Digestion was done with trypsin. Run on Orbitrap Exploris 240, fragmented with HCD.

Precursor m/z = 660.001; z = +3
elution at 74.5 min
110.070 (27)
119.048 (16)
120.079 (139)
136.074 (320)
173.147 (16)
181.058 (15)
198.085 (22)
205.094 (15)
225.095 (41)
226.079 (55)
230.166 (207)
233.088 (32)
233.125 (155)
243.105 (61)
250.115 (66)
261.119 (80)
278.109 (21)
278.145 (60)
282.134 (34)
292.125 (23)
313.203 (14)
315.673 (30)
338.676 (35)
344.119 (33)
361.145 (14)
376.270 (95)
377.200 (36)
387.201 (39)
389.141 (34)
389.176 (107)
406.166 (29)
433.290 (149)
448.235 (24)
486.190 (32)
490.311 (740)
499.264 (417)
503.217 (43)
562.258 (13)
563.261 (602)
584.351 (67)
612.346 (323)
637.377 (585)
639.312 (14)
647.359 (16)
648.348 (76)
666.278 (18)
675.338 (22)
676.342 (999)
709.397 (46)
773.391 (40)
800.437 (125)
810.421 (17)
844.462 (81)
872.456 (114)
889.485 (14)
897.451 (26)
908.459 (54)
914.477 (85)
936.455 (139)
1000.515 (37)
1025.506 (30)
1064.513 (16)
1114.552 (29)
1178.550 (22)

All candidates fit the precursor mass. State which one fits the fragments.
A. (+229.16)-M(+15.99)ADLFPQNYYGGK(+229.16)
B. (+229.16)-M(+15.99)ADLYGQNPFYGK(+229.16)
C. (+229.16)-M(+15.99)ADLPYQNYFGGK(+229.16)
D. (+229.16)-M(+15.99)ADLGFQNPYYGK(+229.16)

The answer is C.

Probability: 99%
Ion assignments: imm. F at 120.08; imm. Y at 136.07; internal-FG at 205.09; tag ion at 230.17; internal-PY-28 at 233.13; internal-QN at 243.11; internal-NY-28 at 250.12; internal-PY at 261.12; internal-NY at 278.11; internal-YQ at 292.13; y1 at 376.27; b1 at 377.20; internal-PYQ at 389.18; internal-YQN at 406.17; y2 at 433.29; b2 at 448.24; y3 at 490.31; b3-64 at 499.26; internal-PYQN at 503.22; b3 at 563.26; b4-64 at 612.35; y4 at 637.38; a4 at 648.35; internal-PYQNY at 666.28; b4 at 676.34; b5-64 at 709.40; b5 at 773.39; y5 at 800.44; b6-64 at 872.46; y6-17 at 897.45; a6 at 908.46; y6 at 914.48; b6 at 936.46; b7-64 at 1000.52; y7-17 at 1025.51; b7 at 1064.51; b8-64 at 1114.55; b8 at 1178.55